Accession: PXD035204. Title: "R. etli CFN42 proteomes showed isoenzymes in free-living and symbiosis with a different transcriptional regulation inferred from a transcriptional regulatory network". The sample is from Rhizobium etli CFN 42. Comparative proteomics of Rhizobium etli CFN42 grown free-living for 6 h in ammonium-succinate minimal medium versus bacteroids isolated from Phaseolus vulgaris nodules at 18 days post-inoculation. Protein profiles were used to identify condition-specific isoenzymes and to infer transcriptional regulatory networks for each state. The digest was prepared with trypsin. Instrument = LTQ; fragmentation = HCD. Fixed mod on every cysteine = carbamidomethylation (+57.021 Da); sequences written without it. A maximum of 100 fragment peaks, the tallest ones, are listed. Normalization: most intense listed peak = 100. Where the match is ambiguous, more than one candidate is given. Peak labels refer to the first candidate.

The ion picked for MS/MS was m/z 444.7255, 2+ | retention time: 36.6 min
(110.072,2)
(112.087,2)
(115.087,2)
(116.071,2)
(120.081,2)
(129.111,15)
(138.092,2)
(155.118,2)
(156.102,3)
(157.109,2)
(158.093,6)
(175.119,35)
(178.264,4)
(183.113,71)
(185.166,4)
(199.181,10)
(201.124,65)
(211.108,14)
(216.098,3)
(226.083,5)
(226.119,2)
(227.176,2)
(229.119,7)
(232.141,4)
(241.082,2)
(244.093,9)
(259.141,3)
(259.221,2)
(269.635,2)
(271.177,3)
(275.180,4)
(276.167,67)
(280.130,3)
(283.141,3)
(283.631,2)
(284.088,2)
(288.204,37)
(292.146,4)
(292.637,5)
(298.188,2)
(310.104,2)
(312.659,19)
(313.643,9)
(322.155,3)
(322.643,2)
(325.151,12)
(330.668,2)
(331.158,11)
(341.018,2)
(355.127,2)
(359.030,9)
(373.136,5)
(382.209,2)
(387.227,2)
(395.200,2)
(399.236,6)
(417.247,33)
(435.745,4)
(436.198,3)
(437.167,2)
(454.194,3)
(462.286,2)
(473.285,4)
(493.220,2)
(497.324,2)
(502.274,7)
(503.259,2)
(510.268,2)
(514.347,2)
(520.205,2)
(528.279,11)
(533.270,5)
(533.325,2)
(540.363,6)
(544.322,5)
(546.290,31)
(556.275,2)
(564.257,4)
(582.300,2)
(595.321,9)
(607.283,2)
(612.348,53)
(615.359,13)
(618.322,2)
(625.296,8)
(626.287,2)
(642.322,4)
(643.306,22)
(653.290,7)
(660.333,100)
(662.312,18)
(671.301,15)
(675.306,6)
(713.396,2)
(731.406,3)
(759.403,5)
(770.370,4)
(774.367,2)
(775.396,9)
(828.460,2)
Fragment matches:
175.12: y1 +R
288.20: y2 +L
417.25: y3 +E
546.29: y4 +E
660.33: y5 +N
330.67: y5++
759.40: y6 +V
229.12: b2 +EV
157.11: y1-H2O
158.09: y1-NH3
271.18: y2-NH3
399.24: y3-H2O
528.28: y4-H2O
642.32: y5-H2O
643.31: y5-NH3
322.16: y5-NH3++
211.11: b2-H2O
325.15: b3-H2O
454.19: b4-H2O
201.12: a2
216.10: internal NE-CO
226.08: internal NE-H2O
244.09: internal NE
355.13: internal NEE-H2O
373.14: internal NEE
112.09: imm. R-NH3
Candidate: EVNEELR
Match probability: 99%
Precursor error: +1.8 ppm | Explained intensity: 46% | Backbone bonds with an ion: 6 of 6 | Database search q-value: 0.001 | Species: Rhizobium etli | Neutral mass: 887.436 Da
Likely interfering peptide: RLNLDTR [z=2] - y2 276.17, b4 497.32, b5 612.35, y5 618.32, b6 713.40, y6 731.41